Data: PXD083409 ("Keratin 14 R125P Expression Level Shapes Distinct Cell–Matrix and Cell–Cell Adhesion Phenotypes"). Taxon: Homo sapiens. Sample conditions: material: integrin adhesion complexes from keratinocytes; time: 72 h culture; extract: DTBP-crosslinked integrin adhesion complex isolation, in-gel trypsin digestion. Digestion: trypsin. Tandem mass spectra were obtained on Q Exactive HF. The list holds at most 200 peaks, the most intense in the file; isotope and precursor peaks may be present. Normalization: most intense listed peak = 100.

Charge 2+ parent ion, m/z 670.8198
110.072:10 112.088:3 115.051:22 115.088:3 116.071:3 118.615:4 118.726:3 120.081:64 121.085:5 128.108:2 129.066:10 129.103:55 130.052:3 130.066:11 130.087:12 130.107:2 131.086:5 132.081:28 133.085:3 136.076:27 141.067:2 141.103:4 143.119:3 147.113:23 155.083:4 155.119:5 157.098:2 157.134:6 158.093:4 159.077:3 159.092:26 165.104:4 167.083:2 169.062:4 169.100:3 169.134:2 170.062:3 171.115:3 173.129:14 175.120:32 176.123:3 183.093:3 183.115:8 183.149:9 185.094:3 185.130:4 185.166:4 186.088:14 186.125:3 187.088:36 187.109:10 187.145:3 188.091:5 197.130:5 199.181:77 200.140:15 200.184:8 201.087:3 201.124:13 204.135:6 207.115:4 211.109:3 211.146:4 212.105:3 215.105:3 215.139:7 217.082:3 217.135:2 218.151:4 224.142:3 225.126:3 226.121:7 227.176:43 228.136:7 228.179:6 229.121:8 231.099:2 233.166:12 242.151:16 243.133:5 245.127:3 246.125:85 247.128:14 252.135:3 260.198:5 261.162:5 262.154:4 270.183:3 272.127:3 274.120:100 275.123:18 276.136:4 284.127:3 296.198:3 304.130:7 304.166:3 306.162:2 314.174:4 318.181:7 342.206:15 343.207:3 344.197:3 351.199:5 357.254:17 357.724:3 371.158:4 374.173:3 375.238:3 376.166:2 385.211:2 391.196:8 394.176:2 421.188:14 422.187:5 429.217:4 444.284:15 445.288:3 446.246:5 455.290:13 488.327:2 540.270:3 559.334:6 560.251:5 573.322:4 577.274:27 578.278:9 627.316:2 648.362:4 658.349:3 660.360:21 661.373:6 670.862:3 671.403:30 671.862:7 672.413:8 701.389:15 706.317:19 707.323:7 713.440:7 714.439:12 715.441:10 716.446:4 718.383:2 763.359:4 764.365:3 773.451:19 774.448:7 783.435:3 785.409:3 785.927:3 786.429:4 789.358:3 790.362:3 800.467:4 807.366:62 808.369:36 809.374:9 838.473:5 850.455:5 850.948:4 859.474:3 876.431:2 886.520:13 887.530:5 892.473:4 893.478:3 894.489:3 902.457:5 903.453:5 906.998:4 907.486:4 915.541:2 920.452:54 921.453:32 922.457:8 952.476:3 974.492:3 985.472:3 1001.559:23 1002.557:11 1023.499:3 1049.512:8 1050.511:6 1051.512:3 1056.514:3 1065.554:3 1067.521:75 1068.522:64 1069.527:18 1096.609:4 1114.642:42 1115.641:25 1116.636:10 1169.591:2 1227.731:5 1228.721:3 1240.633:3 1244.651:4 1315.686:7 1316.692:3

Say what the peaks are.
112.088 immonium R-NH3, 120.081 immonium F, 121.085 immonium F isotope, 158.093 y1-NH3, 159.092 immonium W, 175.120 y1, 176.123 y1 isotope, 246.125 a2, 247.128 a2 isotope, 274.120 b2, 275.123 b2 isotope, 304.166 y2, 391.196 y3, 421.188 b3, 560.251 y4-NH3, 577.274 y4, 578.278 y4 isotope, 706.317 y5, 707.323 y5 isotope, 789.358 y6-H2O, 790.362 y6-H2O isotope, 807.366 y6, 808.369 y6 isotope, 809.374 y6 2nd isotope, 920.452 y7, 921.453 y7 isotope, 922.457 y7 2nd isotope, 1049.512 y8-H2O, 1050.511 y8-H2O isotope, 1051.512 y8-H2O 2nd isotope, 1067.521 y8, 1068.522 y8 isotope, 1069.527 y8 2nd isotope

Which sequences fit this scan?
SWFLTEWSER, probability 99%

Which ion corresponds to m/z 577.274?
Ion y4 is the peak at m/z 577.274: the last 4 residues (WSER), charge 1+.

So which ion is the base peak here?
You are looking at b2 at m/z 274.120, which corresponds to the first 2 residues (SW), charge 1+.

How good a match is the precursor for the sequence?
Taking 670.8171 as the calculated m/z, the error equals +4.0 ppm.

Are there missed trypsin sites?
None present.